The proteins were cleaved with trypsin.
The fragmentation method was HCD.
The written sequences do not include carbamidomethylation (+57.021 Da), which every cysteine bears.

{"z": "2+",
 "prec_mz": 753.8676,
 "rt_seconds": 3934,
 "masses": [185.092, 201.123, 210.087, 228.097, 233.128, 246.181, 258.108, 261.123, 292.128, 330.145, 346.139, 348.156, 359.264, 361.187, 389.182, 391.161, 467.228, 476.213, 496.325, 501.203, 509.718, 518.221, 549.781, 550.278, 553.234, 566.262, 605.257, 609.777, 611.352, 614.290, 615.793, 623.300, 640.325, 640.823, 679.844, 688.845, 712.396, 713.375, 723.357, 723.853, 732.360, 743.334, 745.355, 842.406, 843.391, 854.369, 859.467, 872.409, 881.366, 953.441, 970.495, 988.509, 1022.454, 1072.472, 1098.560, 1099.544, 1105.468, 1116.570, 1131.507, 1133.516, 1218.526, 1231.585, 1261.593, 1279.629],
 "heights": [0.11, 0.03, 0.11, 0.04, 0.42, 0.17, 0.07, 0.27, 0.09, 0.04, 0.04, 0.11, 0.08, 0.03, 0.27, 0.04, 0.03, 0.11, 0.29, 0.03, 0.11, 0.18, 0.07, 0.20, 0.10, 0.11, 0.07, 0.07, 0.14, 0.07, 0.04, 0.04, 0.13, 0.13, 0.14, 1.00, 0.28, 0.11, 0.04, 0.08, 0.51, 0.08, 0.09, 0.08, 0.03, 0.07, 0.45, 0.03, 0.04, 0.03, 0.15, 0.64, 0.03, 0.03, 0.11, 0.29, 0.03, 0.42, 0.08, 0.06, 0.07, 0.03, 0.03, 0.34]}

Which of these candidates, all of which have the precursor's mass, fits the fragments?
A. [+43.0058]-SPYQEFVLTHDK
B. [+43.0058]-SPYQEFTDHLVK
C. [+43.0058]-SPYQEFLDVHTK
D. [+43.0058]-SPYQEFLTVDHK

[+43.0058]-SPYQEFTDHLVK, choice B.

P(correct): 0.99
Peak identities:
b2-H2O 210.087
b2 228.097
int PY-CO 233.128
y2 246.181
int QE 258.108
int PY 261.123
int YQ 292.128
y3 359.264
int PYQ 389.182
b3 391.161
int TDHL 467.228
y4 496.325
int PYQE 518.221
y9-H2O²⁺ 549.781
y9-NH3²⁺ 550.278
y5 611.352
y10²⁺ 640.325
y10²⁺ M+1 640.823
y11-H2O²⁺ 679.844
y11²⁺ 688.845
y6 712.396
p-NH3²⁺ 745.355
y7 859.467
y8-H2O 970.495
y8 988.509
y9-H2O 1098.560
y9-NH3 1099.544
y9 1116.570
y10 1279.629